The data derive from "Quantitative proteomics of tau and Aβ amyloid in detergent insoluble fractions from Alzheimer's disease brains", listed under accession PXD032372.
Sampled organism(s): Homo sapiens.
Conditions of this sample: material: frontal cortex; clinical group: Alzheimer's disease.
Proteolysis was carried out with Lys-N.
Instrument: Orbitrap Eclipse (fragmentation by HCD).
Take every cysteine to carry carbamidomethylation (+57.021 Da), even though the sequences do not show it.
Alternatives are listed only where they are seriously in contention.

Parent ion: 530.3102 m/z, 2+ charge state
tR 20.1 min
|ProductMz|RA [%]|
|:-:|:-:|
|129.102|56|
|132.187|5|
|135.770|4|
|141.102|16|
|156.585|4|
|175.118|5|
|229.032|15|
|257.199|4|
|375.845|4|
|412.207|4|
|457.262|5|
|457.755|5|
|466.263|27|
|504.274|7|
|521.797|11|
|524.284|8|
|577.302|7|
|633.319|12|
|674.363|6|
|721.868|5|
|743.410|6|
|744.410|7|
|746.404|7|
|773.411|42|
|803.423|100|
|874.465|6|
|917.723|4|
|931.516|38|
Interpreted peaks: 175.12 (y1+), 504.27 (y4+), 633.32 (y5+), 746.40 (y6+), 803.42 (y7+), 931.52 (y8+), 466.26 (y8++), 257.20 (b2+), 457.26 (y8-H2O++), 457.76 (y8-NH3++), 521.80 (prec-NH3++)
Candidate peptides:
  KKGIEESLR, probability 0.99
Mods: none | Elemental formula: C45H82N14O15 | Precursor mass error: -2.4 ppm | Bonds covered: 6 of 8 | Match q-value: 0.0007 | Source protein: Hydroxyacyl-coenzyme A dehydrogenase, mitochondrial (HADH, Q16836) | Residues: 67-75 | Order taken from the database: E6-L8